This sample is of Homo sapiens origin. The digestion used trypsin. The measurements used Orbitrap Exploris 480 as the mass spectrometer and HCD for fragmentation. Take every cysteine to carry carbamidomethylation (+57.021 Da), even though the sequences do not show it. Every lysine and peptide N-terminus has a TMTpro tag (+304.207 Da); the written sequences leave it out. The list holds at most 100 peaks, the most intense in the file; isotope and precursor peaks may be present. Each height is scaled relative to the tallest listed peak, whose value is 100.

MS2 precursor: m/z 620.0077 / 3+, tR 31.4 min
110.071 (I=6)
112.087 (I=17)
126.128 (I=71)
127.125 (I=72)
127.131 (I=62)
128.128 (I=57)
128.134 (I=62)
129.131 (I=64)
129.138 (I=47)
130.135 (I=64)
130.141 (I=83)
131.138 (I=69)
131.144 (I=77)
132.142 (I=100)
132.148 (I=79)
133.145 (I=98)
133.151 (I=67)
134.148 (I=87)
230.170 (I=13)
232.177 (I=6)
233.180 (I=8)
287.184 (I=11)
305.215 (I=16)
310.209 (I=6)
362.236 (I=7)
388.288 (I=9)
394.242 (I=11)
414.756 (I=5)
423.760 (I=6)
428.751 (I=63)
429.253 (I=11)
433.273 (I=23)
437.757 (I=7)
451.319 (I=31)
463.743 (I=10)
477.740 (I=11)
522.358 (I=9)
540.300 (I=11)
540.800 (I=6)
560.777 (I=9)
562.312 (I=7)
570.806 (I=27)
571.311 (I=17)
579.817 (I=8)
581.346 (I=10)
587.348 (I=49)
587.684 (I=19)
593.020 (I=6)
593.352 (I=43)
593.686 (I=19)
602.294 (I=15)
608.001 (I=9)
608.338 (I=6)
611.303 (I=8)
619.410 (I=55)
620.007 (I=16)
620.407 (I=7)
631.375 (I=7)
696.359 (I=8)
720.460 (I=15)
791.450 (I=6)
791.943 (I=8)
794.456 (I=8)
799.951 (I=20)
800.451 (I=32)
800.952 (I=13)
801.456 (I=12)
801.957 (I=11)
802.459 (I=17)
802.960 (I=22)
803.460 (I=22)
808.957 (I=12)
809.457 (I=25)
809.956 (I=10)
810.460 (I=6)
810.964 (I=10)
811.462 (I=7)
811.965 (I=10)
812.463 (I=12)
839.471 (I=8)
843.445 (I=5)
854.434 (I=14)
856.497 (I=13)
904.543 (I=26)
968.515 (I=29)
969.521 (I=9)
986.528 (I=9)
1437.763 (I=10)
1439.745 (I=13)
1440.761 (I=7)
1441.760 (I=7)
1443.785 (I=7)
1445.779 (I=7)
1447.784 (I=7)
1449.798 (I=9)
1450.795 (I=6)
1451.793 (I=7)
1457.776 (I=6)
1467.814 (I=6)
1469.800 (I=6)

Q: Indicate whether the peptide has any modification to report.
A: Yes, this peptide carries phosphorylation on S6.

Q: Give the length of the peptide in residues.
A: Peptide length = 12 residues.

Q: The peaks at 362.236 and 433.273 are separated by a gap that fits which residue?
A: The difference is 71.037, which corresponds to alanine (A), residue mass 71.037.

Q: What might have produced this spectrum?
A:
  GAPTRS[+79.9663]PSTPAK (prob. 0.99)

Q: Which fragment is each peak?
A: 112.087 = imm. R-NH3 | 126.128 = reporter | 127.125 = reporter | 127.131 = reporter | 128.128 = reporter | 128.134 = reporter | 129.131 = reporter | 129.138 = reporter | 130.135 = reporter | 130.141 = reporter | 131.138 = reporter | 131.144 = reporter | 132.142 = reporter | 132.148 = reporter | 133.145 = reporter | 133.151 = reporter | 134.148 = reporter | 305.215 = tag ion | 310.209 = y3++ | 362.236 = b1+ | 394.242 = b5++ | 428.751 = b6-H3PO4++ | 429.253 = b6-H3PO4++ iso1 | 433.273 = b2+ | 451.319 = y1+ | 477.740 = b6++ | 522.358 = y2+ | 560.777 = b8-H2O++ | 587.348 = prec-H3PO4+++ | 587.684 = prec-H3PO4+++ iso1 | 611.303 = b9-H2O++ | 620.007 = prec+++ | 631.375 = b4+ | 720.460 = y4+ | 856.497 = b6-H3PO4+ | 904.543 = y6+

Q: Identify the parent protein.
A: Myb-binding protein 1A (MYBBP1A, Q9BQG0), residues 1236 to 1247.

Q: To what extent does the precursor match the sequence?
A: Since the calculated m/z is 620.0075, the error works out to +0.3 ppm.

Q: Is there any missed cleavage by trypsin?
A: Yes: after R5 (1 in all).

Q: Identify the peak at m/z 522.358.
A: The ion y2+ accounts for m/z 522.358: the last 2 residues (AK), charge 1+.